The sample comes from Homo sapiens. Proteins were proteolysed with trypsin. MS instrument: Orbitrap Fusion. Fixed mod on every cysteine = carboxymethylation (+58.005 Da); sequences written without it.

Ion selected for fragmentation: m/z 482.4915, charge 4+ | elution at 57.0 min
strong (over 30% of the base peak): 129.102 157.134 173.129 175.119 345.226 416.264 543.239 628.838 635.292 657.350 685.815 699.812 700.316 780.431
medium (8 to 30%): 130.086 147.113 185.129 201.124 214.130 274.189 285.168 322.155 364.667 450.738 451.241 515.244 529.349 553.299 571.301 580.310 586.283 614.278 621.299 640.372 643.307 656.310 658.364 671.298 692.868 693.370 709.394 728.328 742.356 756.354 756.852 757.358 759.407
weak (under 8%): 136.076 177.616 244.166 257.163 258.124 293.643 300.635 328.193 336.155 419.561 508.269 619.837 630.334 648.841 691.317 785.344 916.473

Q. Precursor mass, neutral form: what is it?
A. 1925.937 Da, obtained as 4 × (m/z − 1.00728).

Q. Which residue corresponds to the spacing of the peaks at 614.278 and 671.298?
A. With a residue mass of 57.021, glycine (G) matches the gap of 57.020.

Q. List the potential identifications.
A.
- GRAPCAGPSREEELAAVR (prob. 99%)

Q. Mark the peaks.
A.
157.134	int LA-CO
175.119	y(1)
185.129	int LA
214.130	b(2)
257.163	y(2)-NH3
274.189	y(2)
285.168	b(3)
336.155	b(7)++
345.226	y(3)
416.264	y(4)
419.561	y(11)+++
515.244	a(5)
529.349	y(5)
543.239	b(5)
571.301	y(10)-H2O++
580.310	y(10)++
586.283	a(6)
614.278	b(6)
619.837	y(11)-H2O++
628.838	y(11)++
635.292	b(12)++
643.307	a(7)
648.841	y(12)-NH3++
657.350	y(12)++
671.298	b(7)
692.868	y(13)++
693.370	y(13)++ isotope
699.812	b(13)++
700.316	b(13)++ isotope
728.328	int PSREEE
756.354	b(14)++
756.852	b(14)++ isotope
757.358	b(14)++ 2nd isotope
916.473	y(8)